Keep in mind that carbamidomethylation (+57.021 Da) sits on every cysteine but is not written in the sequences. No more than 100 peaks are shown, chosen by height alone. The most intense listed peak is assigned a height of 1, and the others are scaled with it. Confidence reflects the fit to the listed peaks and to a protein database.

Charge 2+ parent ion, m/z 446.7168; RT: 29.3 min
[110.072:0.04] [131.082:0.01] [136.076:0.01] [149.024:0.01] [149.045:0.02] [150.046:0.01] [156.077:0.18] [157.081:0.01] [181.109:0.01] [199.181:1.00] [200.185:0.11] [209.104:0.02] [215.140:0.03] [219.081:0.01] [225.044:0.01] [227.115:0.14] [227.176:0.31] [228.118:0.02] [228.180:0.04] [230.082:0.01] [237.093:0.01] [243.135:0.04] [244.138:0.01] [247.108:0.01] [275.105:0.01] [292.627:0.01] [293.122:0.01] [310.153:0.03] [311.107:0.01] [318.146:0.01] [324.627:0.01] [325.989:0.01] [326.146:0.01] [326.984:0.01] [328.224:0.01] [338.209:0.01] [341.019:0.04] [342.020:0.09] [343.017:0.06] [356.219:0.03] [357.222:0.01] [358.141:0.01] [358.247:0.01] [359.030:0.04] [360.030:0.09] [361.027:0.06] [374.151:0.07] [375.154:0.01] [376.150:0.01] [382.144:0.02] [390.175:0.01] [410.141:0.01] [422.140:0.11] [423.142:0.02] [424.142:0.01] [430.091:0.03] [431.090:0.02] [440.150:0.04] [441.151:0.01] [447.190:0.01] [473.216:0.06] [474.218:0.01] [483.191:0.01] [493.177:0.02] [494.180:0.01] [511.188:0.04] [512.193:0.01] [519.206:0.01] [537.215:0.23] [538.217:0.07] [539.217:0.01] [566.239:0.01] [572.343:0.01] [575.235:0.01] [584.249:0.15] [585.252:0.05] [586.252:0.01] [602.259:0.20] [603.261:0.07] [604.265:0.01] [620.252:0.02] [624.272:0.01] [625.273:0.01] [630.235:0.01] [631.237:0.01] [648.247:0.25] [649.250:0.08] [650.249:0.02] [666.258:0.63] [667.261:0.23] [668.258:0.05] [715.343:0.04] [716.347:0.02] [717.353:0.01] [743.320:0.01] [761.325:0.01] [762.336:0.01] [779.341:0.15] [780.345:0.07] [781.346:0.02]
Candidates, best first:
  LLEYM(ox)AH, 0.99
Modified residues: oxidation on M5
Error: +3.4 ppm
Intensity explained: 84%
Backbone bonds with an ion: 6 of 6
Protein: Bcl-2-like protein 15 (BCL2L15, Q5TBC7)
Species: Homo sapiens
Precursor neutral mass: 891.419 Da
Fragment annotation: 110.072 [imm H], 136.076 [imm Y], 156.077 [y1], 157.081 [y1+i], 199.181 [a2], 200.185 [a2+i], 209.104 [y2-18], 215.140 [int. LE-28], 219.081 [int. M(ox)A], 227.115 [y2], 227.176 [b2], 228.118 [y2+i], 228.180 [b2+i], 243.135 [int. LE], 244.138 [int. LE+i], 310.153 [y3-64], 311.107 [int. YM(ox)], 324.627 [y5-18(2+)], 328.224 [a3], 338.209 [b3-18], 356.219 [b3], 357.222 [b3+i], 374.151 [y3], 375.154 [y3+i], 382.144 [int. YM(ox)A], 390.175 [y6(2+)], 422.140 [int. EYM(ox)-18], 423.142 [int. EYM(ox)-18+i], 424.142 [int. EYM(ox)-18+2i], 440.150 [int. EYM(ox)], 441.151 [int. EYM(ox)+i], 473.216 [y4-64], 474.218 [y4-64+i], 511.188 [int. EYM(ox)A], 512.193 [int. EYM(ox)A+i], 519.206 [y4-18], 537.215 [y4], 538.217 [y4+i], 539.217 [y4+2i], 602.259 [y5-64], 603.261 [y5-64+i], 604.265 [y5-64+2i], 648.247 [y5-18], 649.250 [y5-18+i], 650.249 [y5-18+2i], 666.258 [y5], 667.261 [y5+i], 668.258 [y5+2i], 715.343 [y6-64], 716.347 [y6-64+i], 717.353 [y6-64+2i], 761.325 [y6-18], 779.341 [y6], 780.345 [y6+i], 781.346 [y6+2i]

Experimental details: Sample: Homo sapiens. Acquired with HCD fragmentation.